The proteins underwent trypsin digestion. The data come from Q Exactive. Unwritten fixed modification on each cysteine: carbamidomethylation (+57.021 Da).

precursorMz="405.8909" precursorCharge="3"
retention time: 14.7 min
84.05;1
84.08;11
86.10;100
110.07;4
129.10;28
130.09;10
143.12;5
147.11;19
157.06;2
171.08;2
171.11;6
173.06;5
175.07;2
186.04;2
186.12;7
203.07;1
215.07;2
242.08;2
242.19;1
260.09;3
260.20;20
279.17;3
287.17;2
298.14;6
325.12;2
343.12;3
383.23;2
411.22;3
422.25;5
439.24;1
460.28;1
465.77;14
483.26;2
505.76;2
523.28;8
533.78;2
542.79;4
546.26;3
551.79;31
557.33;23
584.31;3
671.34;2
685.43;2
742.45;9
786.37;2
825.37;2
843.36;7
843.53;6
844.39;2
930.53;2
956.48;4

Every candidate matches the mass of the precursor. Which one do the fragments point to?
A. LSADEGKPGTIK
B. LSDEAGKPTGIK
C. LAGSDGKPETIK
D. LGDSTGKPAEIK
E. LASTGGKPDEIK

D
The b and y ions that match come to 4 for A, 4 for B, 4 for C, 14 for D and 4 for E.

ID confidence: very strong
Labelled peaks: 147.11 is y1 | 260.20 is y2 | 460.28 is y4 | 557.33 is y5 | 279.17 is y5^2 | 685.43 is y6 | 742.45 is y7 | 422.25 is y8^2 | 930.53 is y9 | 465.77 is y9^2 | 523.28 is y10^2 | 551.79 is y11^2 | 171.11 is b2 | 956.48 is b10 | 129.10 is y1-H2O | 130.09 is y1-NH3 | 242.19 is y2-H2O | 542.79 is y11-H2O^2 | 143.12 is a2 | 173.06 is int(GD) | 175.07 is int(DS-CO) | 186.12 is int(GK) | 203.07 is int(DS) | 242.08 is int(GDS-H2O) | 260.09 is int(GDS) | 287.17 is int(TGK) | 298.14 is int(PAE) | 411.22 is int(PAEI) | 84.05 is imm. E-H2O | 84.08 is imm. K-NH3 | 86.10 is imm. L/I